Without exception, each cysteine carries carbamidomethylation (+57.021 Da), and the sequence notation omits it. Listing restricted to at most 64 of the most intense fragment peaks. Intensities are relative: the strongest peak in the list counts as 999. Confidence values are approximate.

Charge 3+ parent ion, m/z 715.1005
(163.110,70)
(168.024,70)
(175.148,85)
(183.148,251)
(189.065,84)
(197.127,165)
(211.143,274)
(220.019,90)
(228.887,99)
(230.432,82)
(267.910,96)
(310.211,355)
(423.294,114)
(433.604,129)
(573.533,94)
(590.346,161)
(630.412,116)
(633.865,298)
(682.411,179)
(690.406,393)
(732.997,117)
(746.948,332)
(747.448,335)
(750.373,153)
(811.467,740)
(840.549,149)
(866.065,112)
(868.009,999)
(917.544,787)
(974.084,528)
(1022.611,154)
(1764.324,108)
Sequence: VPLVLELLSPAQRPLQITR
Probability correct: 99%
Calculated mass: 2142.2889 Da
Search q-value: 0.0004
Annotated peaks: 183.148 [int. PL-CO] | 197.127 [b(2)] | 211.143 [int. PL] | 310.211 [b(3)] | 423.294 [int. PLVL] | 590.346 [y(10)++] | 633.865 [y(11)++] | 690.406 [y(12)++] | 746.948 [y(13)++] | 747.448 [y(13)++ iso1] | 811.467 [y(14)++] | 868.009 [y(15)++] | 917.544 [y(16)++] | 974.084 [y(17)++] | 1022.611 [y(18)++]

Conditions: Protease for the digest: trypsin. The instrument in this experiment was Orbitrap Fusion Lumos; ions were fragmented by HCD.